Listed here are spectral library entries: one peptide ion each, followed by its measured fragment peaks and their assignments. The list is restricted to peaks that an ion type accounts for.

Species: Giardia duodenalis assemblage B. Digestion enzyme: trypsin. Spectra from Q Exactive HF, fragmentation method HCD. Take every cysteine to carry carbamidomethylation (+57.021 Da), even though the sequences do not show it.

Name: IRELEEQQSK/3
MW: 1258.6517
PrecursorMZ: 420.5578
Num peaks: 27
101.071 24 immonium Q
102.055 77 immonium E
129.102 100 y(1)-H2O
130.086 30 y(1)-NH3
147.113 66 y(1)
216.134 9 y(2)-H2O
234.144 30 y(2)
253.167 15 b(2)-NH3
270.193 17 b(2)
344.194 15 y(3)-H2O
345.177 25 y(3)-NH3
362.203 17 y(3)
371.240 21 a(3)
399.234 64 b(3)
472.253 11 y(4)-H2O
473.237 33 y(4)-NH3
484.326 23 a(4)
490.263 15 y(4)
512.319 60 b(4)
528.277 12 internal RELE
564.781 11 y(9)-H2O++
573.790 11 y(9)++
601.296 18 y(5)-H2O
619.303 28 y(5)
641.361 38 b(5)
730.333 10 y(6)-H2O
770.408 10 b(6)
Confidence in the match: 0.99

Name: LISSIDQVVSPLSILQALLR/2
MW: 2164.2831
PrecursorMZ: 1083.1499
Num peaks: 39
175.119 7 y(1)
199.180 11 a(2)
201.123 3 internal IS
227.175 13 b(2)
244.092 5 internal DQ
270.144 9 internal ISS-H2O
288.154 3 internal ISS
288.201 6 y(2)
296.197 3 b(3)-H2O
314.206 5 b(3)
343.161 7 internal DQV
357.176 5 internal IDQ
383.228 18 b(4)-H2O
401.237 8 b(4)
401.287 6 y(3)
403.182 10 internal SSID
456.243 5 internal IDQV
472.323 7 y(4)
486.329 4 a(5)
496.312 8 b(5)-H2O
514.322 3 b(5)
600.383 7 y(5)
629.350 6 b(6)
713.468 10 y(6)
739.396 4 b(7)-H2O
757.407 6 b(7)
826.555 5 y(7)
838.465 7 b(8)-H2O
856.476 9 b(8)
913.582 9 y(8)
955.540 3 b(9)
1123.718 70 y(10)
1210.749 93 y(11)
1309.818 100 y(12)
1408.885 27 y(13)
1519.921 5 y(14)-NH3
1536.947 14 y(14)
1651.971 28 y(15)
1765.054 3 y(16)
Confidence in the match: 0.99

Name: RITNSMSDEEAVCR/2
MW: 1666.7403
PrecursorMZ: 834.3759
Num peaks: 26
157.108 7 y(1)-H2O
175.119 26 y(1)
215.140 3 internal IT
216.097 2 internal TN
318.122 16 y(2)-NH3
335.149 3 y(2)
417.191 4 y(3)-NH3
485.280 2 b(4)
505.254 18 y(4)
582.246 4 b(10)++
634.297 7 y(5)
763.341 30 y(6)
825.371 26 precursor-H2O++
825.865 100 precursor-NH3++
888.401 4 b(8)-NH3
905.412 35 b(8)
965.380 3 y(8)
1034.462 10 b(9)
1163.504 13 b(10)
1234.524 10 b(11)
1297.510 4 y(11)
1333.614 10 b(12)
1398.545 3 y(12)
1465.629 3 a(13)
1493.625 3 b(13)
1511.666 9 y(13)
Confidence in the match: 0.99